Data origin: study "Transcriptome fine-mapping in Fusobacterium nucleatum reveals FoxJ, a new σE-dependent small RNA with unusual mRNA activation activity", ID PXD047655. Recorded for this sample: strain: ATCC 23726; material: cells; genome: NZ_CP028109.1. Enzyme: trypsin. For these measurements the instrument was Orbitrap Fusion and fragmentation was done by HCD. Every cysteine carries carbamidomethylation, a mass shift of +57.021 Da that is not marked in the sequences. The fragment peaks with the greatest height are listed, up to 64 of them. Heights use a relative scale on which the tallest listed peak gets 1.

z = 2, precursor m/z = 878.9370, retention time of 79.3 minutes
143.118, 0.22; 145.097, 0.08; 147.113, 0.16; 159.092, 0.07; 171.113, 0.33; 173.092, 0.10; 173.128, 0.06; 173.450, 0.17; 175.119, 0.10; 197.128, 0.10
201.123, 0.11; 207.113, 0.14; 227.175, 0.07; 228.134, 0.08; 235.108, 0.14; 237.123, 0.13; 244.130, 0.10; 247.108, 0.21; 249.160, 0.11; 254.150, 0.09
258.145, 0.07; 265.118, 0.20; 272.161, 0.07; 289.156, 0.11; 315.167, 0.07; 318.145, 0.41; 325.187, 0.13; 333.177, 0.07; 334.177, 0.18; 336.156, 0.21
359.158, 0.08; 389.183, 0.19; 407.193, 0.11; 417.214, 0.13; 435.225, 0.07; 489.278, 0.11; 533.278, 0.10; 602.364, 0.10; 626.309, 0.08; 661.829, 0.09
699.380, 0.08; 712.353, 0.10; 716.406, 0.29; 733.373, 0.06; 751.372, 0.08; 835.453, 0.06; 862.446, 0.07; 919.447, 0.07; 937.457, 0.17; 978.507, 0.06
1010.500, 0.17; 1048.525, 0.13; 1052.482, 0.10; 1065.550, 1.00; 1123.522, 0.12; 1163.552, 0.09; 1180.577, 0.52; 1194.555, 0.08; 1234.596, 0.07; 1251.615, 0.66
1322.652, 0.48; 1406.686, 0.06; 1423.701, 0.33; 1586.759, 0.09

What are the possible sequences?
VAYTAADWYNLRGEK
Certainty: 99%

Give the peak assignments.
a2+ 143.12, int TA-CO 145.10, y1+ 147.11, immonium W 159.09, b2+ 171.11, int TA 173.09, int AY-CO 207.11, int NL 228.13, int AY 235.11, int YT-CO 237.12, int TAA 244.13, int YT-H2O 247.11, y2-H2O+ 258.15, int YT 265.12, y3-H2O+ 315.17, int AYT-H2O 318.15, y3+ 333.18, b3+ 334.18, int AYT 336.16, int TAAD 359.16, int AYTA 407.19, b4-H2O+ 417.21, b4+ 435.23, y4+ 489.28, y8++ 533.28, y5+ 602.36, y10++ 626.31, y11++ 661.83, y6-NH3+ 699.38, y12++ 712.35, y6+ 716.41, y7-NH3+ 862.45, y8-NH3+ 1048.53, y8+ 1065.55, y9-NH3+ 1163.55, y9+ 1180.58, y10-NH3+ 1234.60, y10+ 1251.62, y11+ 1322.65, b12-H2O+ 1406.69, y12+ 1423.70, y13+ 1586.76

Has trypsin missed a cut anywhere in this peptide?
No cut occurred after R12, so the count is 1.